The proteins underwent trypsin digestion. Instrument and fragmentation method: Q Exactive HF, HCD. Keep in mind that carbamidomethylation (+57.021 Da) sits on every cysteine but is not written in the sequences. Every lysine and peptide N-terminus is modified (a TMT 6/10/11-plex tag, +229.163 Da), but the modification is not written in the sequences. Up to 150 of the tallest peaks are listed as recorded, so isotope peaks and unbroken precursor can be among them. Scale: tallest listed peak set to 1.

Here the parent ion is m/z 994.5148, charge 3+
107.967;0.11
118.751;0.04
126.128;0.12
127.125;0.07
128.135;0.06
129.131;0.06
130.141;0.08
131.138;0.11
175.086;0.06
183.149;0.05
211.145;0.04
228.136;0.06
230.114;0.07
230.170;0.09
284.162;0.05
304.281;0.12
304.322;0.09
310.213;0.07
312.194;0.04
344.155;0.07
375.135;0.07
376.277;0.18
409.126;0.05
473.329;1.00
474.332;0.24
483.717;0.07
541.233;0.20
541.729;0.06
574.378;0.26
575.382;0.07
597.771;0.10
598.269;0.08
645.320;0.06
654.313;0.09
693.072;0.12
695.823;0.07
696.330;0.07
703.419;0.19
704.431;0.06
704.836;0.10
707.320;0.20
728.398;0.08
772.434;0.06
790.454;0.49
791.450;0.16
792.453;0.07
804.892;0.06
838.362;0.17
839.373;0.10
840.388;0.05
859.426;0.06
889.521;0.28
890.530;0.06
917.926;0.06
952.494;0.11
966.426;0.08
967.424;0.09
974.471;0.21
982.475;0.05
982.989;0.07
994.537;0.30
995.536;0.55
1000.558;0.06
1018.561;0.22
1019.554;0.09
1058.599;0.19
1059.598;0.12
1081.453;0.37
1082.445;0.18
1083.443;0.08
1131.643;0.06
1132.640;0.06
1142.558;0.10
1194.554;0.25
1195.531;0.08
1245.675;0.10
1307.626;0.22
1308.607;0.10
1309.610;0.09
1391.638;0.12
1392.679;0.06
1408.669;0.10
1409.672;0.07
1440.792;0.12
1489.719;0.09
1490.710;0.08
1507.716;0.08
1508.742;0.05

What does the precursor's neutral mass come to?
The value is 2980.523 Da, the product of (m/z − 1.00728) and 3.

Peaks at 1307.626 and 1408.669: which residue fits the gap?
The gap equals 101.043 and corresponds to threonine (T), which has a residue mass of 101.048.

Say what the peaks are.
y1+ = 376.277; y2+ = 473.329; y3+ = 574.378; y4+ = 703.419; y5+ = 790.454; y6+ = 889.521; y7+ = 1018.561; y8+ = 1131.643; y9+ = 1245.675; b5+ = 707.320; b6+ = 838.362; b7+ = 966.426; b8+ = 1081.453; b9+ = 1194.554; b10+ = 1307.626; b11+ = 1408.669; b12+ = 1507.716; y5-H2O+ = 772.434; y7-H2O+ = 1000.558; b11-NH3+ = 1391.638; b12-H2O+ = 1489.719; internal NL = 228.136; internal TQ = 230.114; internal TQN = 344.155; internal MQD = 375.135; cleaved tag = 230.170; reporter ion = 126.128; reporter ion = 127.125; reporter ion = 128.135; reporter ion = 129.131; reporter ion = 130.141; reporter ion = 131.138; y2+ isotope = 474.332; y3+ isotope = 575.382; y5+ isotope = 791.450; y5+ 2nd isotope = 792.453; b6+ isotope = 839.373; y6+ isotope = 890.530; b7+ isotope = 967.424; y8+ isotope = 1132.640; b11+ isotope = 1409.672; b12-H2O+ isotope = 1490.710

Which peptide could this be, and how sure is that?
DSGSMMQDLLTVTQNLEVSETPK
Reliability: very strong

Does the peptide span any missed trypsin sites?
No site was missed.